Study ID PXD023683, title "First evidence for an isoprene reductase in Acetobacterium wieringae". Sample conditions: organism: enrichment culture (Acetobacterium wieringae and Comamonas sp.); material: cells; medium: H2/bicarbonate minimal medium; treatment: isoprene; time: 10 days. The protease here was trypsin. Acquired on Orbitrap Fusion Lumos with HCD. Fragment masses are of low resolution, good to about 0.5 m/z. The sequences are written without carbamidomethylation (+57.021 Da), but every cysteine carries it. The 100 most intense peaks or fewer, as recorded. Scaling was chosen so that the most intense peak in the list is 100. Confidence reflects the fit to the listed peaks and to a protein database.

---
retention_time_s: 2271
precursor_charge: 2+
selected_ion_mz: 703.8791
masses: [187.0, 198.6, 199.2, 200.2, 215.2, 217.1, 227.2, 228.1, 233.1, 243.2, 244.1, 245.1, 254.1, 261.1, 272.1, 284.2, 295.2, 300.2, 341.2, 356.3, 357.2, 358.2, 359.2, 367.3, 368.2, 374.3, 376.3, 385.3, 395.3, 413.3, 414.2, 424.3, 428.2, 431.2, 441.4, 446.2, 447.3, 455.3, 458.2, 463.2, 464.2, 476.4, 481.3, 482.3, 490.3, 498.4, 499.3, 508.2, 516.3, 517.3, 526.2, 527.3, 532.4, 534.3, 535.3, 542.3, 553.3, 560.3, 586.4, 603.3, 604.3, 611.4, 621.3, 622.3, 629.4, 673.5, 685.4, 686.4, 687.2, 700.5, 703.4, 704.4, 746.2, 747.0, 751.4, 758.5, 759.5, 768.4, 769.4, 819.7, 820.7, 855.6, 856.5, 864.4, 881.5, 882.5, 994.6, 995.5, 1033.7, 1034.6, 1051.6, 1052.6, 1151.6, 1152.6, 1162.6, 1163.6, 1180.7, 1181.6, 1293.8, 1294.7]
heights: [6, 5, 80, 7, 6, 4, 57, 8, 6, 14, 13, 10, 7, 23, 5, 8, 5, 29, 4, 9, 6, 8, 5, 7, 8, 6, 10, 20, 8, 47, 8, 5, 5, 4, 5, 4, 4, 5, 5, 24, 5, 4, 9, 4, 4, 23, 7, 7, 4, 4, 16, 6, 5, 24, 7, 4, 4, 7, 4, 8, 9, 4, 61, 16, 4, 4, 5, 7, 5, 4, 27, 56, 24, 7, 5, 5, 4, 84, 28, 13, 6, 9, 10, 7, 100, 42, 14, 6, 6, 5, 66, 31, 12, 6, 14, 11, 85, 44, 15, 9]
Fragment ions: 261.1 y2 +NK, 376.3 y3 +D, 463.2 y4 +S, 534.3 y5 +A, 621.3 y6 +S, 768.4 y7 +F, 881.5 y8 +L, 994.6 y9 +I, 1051.6 y10 +G, 1180.7 y11 +E, 1293.8 y12 +L, 227.2 b2 +IL, 356.3 b3 +E, 413.3 b4 +G, 243.2 y2-H2O, 358.2 y3-H2O, 446.2 y4-NH3, 516.3 y5-H2O, 603.3 y6-H2O, 604.3 y6-NH3, 751.4 y7-NH3, 864.4 y8-NH3, 1033.7 y10-H2O, 1162.6 y11-H2O, 395.3 b4-H2O, 855.6 b8-H2O, 199.2 a2, 385.3 a4, 498.4 a5, 611.4 a6, 526.2 b5 or y10(2+), 414.2 b4 13C, 464.2 y4 13C, 535.3 y5 13C, 622.3 y6 13C, 769.4 y7 13C, 882.5 y8 13C, 995.5 y9 13C, 1052.6 y10 13C, 1181.6 y11 13C, 1294.7 y12 13C
Putative peptide: ILEGILFSASDNK
Certainty: almost certain
Formula: C63H103N15O21
Calculated mass: 1405.7453 Da
Precursor mass error: -1.2 ppm
Cleavages seen: 11 of 12
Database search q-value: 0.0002